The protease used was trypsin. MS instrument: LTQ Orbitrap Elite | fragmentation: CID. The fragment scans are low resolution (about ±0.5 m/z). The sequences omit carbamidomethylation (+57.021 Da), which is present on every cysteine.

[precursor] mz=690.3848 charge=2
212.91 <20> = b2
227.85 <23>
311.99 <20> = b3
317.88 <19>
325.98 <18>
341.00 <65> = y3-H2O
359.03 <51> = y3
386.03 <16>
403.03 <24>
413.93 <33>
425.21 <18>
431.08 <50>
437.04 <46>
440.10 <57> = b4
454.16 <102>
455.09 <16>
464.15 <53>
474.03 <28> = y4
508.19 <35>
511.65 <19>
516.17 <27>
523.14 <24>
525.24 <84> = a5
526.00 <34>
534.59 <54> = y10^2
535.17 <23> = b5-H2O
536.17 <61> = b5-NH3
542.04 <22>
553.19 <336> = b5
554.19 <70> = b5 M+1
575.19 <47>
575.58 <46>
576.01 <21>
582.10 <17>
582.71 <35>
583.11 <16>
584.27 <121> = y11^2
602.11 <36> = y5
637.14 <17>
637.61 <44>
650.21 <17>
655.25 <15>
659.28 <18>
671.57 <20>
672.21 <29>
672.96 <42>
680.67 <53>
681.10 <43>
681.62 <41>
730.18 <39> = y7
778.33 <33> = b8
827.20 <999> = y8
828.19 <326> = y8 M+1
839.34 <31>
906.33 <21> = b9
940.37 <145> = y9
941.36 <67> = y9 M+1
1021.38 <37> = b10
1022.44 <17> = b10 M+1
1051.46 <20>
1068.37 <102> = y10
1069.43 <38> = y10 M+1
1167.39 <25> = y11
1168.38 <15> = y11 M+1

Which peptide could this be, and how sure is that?
VLVQLPGAQDPSR, 0.99